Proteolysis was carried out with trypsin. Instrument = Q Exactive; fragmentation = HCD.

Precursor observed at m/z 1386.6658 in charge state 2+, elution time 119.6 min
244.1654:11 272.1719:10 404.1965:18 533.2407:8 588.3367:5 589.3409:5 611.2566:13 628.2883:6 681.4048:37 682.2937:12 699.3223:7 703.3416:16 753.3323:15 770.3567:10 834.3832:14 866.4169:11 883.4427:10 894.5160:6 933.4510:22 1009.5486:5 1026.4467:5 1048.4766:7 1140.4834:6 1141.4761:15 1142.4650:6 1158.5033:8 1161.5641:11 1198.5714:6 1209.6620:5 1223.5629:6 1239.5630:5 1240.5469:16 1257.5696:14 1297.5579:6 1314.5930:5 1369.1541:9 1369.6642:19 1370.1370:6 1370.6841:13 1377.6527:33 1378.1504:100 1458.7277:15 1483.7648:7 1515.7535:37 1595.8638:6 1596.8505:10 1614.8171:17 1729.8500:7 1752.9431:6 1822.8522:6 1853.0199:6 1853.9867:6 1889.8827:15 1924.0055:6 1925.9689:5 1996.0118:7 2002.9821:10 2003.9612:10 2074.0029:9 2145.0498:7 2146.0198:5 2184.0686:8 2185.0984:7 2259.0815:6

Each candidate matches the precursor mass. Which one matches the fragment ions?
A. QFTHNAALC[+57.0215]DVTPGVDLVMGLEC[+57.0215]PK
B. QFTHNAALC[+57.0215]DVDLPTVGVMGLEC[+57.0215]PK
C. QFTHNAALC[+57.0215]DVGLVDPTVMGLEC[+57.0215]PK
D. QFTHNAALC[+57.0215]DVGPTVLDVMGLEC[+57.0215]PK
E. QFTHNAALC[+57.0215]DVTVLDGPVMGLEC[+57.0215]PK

Pick D, QFTHNAALC[+57.0215]DVGPTVLDVMGLEC[+57.0215]PK. Matched b and y ions by option: 22 for A, 21 for B, 23 for C, 25 for D and 21 for E.

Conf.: almost certain
Peak identities:
mz,ion
244.1654,y2+
404.1965,y3+
533.2407,y4+
611.2566,b5-NH3+
628.2883,b5+
682.2937,b6-NH3+
699.3223,b6+
703.3416,y6+
753.3323,b7-NH3+
770.3567,b7+
834.3832,y7+
866.4169,b8-NH3+
883.4427,b8+
933.4510,y8+
1026.4467,b9-NH3+
1048.4766,y9+
1140.4834,b10-H2O+
1141.4761,b10-NH3+
1158.5033,b10+
1161.5641,y10+
1198.5714,y22++
1239.5630,b11-H2O+
1240.5469,b11-NH3+
1257.5696,b11+
1297.5579,b12-NH3+
1314.5930,b12+
1377.6527,p-H2O++
1378.1504,p-NH3++
1458.7277,y13+
1515.7535,y14+
1614.8171,y15+
1729.8500,y16+
1822.8522,b17-NH3+
1889.8827,y17+
2002.9821,y18+
2074.0029,y19+
2145.0498,y20+
2259.0815,y21+